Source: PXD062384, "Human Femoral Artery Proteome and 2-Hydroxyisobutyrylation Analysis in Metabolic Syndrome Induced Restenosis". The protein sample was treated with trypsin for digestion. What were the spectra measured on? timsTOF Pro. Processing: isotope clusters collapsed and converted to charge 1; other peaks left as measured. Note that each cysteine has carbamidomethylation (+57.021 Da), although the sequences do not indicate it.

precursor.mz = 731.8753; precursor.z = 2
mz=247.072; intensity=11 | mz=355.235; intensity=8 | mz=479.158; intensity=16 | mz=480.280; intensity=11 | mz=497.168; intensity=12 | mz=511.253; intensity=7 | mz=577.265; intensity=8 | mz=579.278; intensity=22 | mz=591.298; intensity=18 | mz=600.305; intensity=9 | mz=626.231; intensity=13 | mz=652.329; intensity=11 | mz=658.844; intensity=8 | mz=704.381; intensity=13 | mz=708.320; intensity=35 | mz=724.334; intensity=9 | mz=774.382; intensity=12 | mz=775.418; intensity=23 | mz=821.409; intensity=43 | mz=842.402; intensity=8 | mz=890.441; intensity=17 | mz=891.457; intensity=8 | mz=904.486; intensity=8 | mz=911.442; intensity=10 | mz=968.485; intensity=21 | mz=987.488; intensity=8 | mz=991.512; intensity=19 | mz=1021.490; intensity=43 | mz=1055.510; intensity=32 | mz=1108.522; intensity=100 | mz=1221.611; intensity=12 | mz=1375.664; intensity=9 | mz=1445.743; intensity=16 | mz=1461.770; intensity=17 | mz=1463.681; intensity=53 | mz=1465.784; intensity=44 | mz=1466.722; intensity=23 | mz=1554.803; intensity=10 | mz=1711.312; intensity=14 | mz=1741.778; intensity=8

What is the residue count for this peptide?
14 amino acid residues.

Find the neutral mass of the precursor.
Applying (m/z − 1.00728) × 2 yields 1461.736 Da.

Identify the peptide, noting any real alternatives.
1. GALLSMDALDLTDK: confident

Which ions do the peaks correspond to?
mz,ion
591.30,y5
704.38,y6
775.42,y7
890.44,y8
1021.49,y9
511.25,y9²⁺
1108.52,y10
1221.61,y11
355.24,b4
987.49,b10
658.84,y12-H2O²⁺

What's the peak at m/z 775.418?
m/z 775.418, ion y7, the last 7 residues (ALDLTDK), charge 1+.

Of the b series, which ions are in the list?
b4 and b10.

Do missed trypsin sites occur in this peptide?
Count: 0.

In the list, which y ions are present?
y5, y6, y7, y8, y9, y10 and y11.